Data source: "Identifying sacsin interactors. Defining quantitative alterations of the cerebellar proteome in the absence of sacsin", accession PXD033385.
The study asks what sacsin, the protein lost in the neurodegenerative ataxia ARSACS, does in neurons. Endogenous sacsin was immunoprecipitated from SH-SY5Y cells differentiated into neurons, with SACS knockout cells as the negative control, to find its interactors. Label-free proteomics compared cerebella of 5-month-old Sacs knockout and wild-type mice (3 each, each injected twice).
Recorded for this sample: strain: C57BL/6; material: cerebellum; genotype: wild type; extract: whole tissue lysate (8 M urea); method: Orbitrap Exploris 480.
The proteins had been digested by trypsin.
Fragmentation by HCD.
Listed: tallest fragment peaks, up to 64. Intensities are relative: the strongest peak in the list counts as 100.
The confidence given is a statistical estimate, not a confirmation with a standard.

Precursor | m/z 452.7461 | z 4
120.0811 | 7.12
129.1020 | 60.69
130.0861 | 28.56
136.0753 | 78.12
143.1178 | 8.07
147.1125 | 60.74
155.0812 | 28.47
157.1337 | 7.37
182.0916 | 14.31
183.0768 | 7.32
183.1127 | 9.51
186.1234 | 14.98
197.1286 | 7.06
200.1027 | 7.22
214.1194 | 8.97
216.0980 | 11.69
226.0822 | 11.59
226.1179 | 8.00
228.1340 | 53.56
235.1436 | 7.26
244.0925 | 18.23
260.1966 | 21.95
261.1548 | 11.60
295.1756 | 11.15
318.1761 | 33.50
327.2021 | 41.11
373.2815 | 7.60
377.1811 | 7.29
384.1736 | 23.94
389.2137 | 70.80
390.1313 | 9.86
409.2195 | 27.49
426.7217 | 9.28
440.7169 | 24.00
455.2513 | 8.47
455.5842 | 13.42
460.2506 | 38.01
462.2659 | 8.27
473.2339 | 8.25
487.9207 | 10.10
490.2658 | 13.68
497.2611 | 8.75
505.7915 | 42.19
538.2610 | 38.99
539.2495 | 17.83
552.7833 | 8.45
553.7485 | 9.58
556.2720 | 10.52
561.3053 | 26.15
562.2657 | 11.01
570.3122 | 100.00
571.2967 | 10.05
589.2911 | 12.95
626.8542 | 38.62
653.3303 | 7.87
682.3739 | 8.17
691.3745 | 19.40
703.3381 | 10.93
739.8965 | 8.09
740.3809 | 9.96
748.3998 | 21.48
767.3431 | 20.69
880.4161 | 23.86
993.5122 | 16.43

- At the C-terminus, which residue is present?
  Lysine (K).

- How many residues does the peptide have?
  Its length is 15 residues.

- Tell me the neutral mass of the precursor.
  1806.955 Da, found by subtracting 1.00728 from the m/z and multiplying the difference by 4.

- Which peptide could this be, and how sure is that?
  - QALNEIETRHNEIIK (prob. 99%)

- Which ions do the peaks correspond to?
  * 147.1125 = y1
* 260.1966 = y2
* 373.2815 = y3
* 505.7915 = y8(2+)
* 570.3122 = y9(2+)
* 626.8542 = y10(2+)
* 691.3745 = y11(2+)
* 748.3998 = y12(2+)
* 200.1027 = b2
* 556.2720 = b5
* 129.1020 = y1-H2O
* 130.0861 = y1-NH3
* 561.3053 = y9-H2O(2+)
* 682.3739 = y11-H2O(2+)
* 182.0916 = b2-H2O
* 183.0768 = b2-NH3
* 295.1756 = b3-H2O
* 409.2195 = b4-H2O
* 538.2610 = b5-H2O
* 539.2495 = b5-NH3
Probable co-eluting peptide: INVYYNEAAGNK (3+, m/z 452.56): b2 228.1340, y2 261.1548, y3 318.1761, b3 327.2021, y4 389.2137, y5 460.2506, b4 490.2658, y6 589.2911, b5 653.3303, y7 703.3381